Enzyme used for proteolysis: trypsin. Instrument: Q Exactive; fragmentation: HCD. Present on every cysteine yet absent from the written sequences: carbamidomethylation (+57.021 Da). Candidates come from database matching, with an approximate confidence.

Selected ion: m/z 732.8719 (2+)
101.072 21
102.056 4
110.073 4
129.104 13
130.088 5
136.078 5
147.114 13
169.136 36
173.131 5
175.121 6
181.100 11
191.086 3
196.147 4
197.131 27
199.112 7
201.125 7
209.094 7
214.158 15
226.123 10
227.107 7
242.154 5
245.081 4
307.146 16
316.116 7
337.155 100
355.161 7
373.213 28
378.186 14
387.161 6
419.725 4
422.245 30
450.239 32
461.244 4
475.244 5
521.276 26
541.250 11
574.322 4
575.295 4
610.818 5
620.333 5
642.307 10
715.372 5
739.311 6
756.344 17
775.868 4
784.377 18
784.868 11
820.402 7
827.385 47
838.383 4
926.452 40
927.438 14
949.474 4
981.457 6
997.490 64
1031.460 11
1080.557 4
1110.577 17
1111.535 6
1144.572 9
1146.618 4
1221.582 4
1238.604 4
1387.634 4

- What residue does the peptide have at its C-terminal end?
  Lysine (K)

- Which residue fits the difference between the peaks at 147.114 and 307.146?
  The residue mass of cysteine (C) with carbamidomethylation is 160.031, which matches the gap of 160.032.

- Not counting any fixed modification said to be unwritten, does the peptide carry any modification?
  No, none to report.

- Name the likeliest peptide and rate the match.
  #1 EPQIAVANTYACK: 99%

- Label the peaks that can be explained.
    147.114 y1
  307.146 y2
  378.186 y3
  541.250 y4
  642.307 y5
  756.344 y6
  827.385 y7
  926.452 y8
  997.490 y9
  1110.577 y10
  227.107 b2
  355.161 b3
  129.104 y1-H2O
  130.088 y1-NH3
  739.311 y6-NH3
  610.818 y11-H2O^2
  209.094 b2-H2O
  337.155 b3-H2O
  450.239 b4-H2O
  521.276 b5-H2O
  102.056 a1
  199.112 a2
  214.158 int QI-CO
  226.123 int PQ
  242.154 int QI
  101.072 imm(Q)
  136.078 imm(Y)